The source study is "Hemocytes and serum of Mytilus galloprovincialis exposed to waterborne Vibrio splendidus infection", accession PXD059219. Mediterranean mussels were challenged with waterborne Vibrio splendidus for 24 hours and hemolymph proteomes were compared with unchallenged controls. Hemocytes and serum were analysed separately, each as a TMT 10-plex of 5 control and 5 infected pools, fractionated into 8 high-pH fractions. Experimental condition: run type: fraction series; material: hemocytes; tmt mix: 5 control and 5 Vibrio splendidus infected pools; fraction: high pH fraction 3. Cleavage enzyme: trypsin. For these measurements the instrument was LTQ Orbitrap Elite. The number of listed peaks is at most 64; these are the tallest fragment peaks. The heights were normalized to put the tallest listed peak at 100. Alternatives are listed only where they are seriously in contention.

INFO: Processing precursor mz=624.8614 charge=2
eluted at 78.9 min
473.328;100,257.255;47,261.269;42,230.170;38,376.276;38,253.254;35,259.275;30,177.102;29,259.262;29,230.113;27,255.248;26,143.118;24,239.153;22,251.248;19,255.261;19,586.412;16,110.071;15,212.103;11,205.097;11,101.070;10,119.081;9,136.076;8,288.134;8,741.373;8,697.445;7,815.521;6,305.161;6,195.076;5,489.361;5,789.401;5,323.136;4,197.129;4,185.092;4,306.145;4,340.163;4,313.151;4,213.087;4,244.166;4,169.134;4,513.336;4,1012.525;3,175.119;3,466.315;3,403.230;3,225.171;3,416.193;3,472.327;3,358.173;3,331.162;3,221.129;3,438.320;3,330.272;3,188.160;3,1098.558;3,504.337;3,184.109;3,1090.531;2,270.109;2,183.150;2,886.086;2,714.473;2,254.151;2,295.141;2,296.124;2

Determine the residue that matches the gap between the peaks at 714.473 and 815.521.
The gap amounts to 101.048; the matching residue is threonine (T) at residue mass 101.048.

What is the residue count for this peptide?
It contains 9 residues.

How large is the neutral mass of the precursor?
1247.708 Da, found by subtracting 1.00728 from the m/z and multiplying the difference by 2.

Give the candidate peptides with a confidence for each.
GFTQTQLPK[TMT6plex] (99%)

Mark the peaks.
101.070: immonium Q, 177.102: a2, 205.097: b2, 230.170: intact tag, 288.134: b3-H2O, 306.145: b3, 313.151: int(TQT-H2O), 331.162: int(TQT), 340.163: int(QTQ-H2O), 358.173: int(QTQ), 376.276: y1, 416.193: b4-H2O, 473.328: y2, 586.412: y3, 697.445: y4-NH3, 714.473: y4, 815.521: y5

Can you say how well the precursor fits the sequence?
The computed m/z is 624.8611; the error is therefore +0.5 ppm.

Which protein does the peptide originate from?
Coactosin-like protein (MGAL_10B065648, A0A8B6FSW2), residues 157 to 165.